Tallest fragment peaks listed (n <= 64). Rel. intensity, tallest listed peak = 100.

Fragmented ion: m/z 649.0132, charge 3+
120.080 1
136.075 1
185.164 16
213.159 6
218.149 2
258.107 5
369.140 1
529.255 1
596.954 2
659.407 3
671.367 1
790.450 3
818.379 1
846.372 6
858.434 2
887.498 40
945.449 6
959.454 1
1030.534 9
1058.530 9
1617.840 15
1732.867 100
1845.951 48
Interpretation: VLDFEH[+57.0215]FLPMLQTVAK - 70%; alternatively another sequence or form - 30%
Fragment annotation: 120.080: immonium F; 185.164: a2; 213.159: b2; 218.149: y2; 659.407: y6; 671.367: y11 2+; 790.450: y7; 887.498: y8; 945.449: b7; 1030.534: a8; 1058.530: b8; 1617.840: y13; 1732.867: y14; 1845.951: y15

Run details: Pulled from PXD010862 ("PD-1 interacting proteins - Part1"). Sample species: Mus musculus. Sample conditions: material: CD4+ effector T cells; extract: Strep-Tactin affinity purification of PD-1 complexes. Digest: trypsin. Acquisition was done on Orbitrap Fusion Lumos. Processing: isotope clusters collapsed and converted to charge 1; other peaks left as measured.